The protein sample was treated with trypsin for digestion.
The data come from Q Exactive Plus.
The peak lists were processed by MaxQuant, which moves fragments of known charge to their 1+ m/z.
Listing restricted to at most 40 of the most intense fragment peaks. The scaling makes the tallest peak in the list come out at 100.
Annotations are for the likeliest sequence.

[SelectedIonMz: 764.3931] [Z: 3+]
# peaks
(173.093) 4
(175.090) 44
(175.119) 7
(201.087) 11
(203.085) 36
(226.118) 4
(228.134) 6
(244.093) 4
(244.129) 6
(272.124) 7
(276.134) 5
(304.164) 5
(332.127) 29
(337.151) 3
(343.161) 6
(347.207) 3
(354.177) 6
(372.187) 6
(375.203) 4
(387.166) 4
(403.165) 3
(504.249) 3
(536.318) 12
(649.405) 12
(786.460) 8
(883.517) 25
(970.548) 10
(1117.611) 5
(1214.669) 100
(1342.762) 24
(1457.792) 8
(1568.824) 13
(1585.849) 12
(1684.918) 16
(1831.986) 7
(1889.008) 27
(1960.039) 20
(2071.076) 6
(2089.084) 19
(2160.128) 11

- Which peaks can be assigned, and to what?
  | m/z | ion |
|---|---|
| 175.119 | y_1+ |
| 536.318 | y_4+ |
| 649.405 | y_5+ |
| 786.460 | y_6+ |
| 883.517 | y_7+ |
| 970.548 | y_8+ |
| 1117.611 | y_9+ |
| 1214.669 | y_10+ |
| 1342.762 | y_11+ |
| 1457.792 | y_12+ |
| 1585.849 | y_13+ |
| 1684.918 | y_14+ |
| 1831.986 | y_15+ |
| 1889.008 | y_16+ |
| 1960.039 | y_17+ |
| 2089.084 | y_18+ |
| 2160.128 | y_19+ |
| 203.085 | b_2+ |
| 332.127 | b_3+ |
| 403.165 | b_4+ |
| 1568.824 | y_13-NH3+ |
| 2071.076 | y_18-H2O+ |
| 175.090 | a_2+ |
| 173.093 | int(AE-CO) |
| 201.087 | int(AE) |
| 228.134 | int(VQ) |
| 244.093 | int(QD) |
| 244.129 | int(DK) |
| 272.124 | int(AEA) |
| 276.134 | int(AGF) |
| 304.164 | int(GFV) |
| 343.161 | int(VQD) |
| 372.187 | int(QDK) |
| 375.203 | int(FVQ) |

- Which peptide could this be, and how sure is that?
  1. MAEAGFVQDKPFSPHLTIFR [0.99]

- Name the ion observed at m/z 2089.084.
  m/z 2089.084 = y_18+; the last 18 residues (EAGFVQDKPFSPHLTIFR), charge 1+.

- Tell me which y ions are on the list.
  y1, y4, y5, y6, y7, y8, y9, y10, y11, y12, y13, y14, y15, y16, y17, y18 and y19.

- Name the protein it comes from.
  RNA 2',3'-cyclic phosphodiesterase (NVIE_2576, A0A060HTK6), residues 112 to 131.